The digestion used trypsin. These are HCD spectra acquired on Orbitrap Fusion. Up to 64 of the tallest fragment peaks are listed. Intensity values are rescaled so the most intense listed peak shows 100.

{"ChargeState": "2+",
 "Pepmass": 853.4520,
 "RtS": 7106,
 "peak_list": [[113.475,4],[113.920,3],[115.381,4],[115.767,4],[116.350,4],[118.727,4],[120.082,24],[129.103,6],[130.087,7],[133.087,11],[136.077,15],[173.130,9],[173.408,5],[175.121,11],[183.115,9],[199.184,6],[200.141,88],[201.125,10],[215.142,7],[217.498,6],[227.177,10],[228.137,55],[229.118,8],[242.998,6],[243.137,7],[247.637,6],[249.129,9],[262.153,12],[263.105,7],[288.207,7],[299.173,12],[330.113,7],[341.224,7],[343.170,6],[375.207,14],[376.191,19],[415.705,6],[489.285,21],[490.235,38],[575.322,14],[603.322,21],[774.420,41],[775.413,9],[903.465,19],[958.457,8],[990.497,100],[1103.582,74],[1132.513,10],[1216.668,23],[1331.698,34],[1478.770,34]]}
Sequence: NIFDIISEGLDNLSR
Probability correct: 0.99
Mods: none
Formula: C74H120N20O26
Precursor mass error: +12.4 ppm
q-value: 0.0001
Neutral mass: 1704.889 Da
Stretches of unproven order: N1-I2, G9-D11, N12-L13
Peak labels: 175.121 y1; 262.153 y2; 489.285 y4; 774.420 y7; 903.465 y8; 990.497 y9; 1103.582 y10; 1216.668 y11; 1331.698 y12; 1478.770 y13; 228.137 b2; 375.207 b3; 490.235 b4; 603.322 b5; 200.141 a2; 575.322 a5; 173.130 internal IS-CO; 183.115 internal IS-H2O; 199.184 internal II-CO; 201.125 internal IS; 227.177 internal II; 263.105 internal FD; 376.191 internal IFD; 120.082 imm. F